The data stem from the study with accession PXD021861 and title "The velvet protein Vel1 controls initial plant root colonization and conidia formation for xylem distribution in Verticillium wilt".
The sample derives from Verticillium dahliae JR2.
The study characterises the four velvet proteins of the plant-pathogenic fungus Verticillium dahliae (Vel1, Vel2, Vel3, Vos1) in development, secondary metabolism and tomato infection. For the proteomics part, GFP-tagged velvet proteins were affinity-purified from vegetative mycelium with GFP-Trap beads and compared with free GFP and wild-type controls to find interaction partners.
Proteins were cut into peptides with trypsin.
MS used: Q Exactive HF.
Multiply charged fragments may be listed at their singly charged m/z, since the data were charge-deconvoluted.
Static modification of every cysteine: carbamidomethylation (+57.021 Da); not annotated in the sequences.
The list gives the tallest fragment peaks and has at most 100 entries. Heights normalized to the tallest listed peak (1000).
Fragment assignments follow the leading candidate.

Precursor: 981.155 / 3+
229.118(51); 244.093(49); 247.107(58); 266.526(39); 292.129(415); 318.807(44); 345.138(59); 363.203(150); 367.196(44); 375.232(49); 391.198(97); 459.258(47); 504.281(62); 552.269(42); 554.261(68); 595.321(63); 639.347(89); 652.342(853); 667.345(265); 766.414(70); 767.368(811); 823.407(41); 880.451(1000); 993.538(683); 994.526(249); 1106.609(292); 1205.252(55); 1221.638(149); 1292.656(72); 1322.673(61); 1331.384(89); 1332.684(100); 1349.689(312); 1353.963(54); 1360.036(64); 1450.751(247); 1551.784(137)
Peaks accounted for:
mz,ion
375.232,y3
595.321,y5
652.342,y6
767.368,y7
880.451,y8
993.538,y9
1106.609,y10
1221.638,y11
1349.689,y13
1450.751,y14
1551.784,y15
292.129,b3
391.198,b4
554.261,b5
667.345,b6
766.414,b7
1332.684,y13-NH3
363.203,a4
639.347,a6
229.118,int DI
244.093,int GAD
345.138,int TGAD
Assignment: GAYVYLVSDASTYTTGADILIDGGYTVR
Posterior probability: 99%
Mods: none
Molecular formula: C132H201N31O45
Explained intensity: 85%
Species: Verticillium dahliae
Measured neutral mass: 2940.443 Da
Stretches of unproven order: G1-Y3, S8-Y13, G16-A17, G24-Y25, T26-R28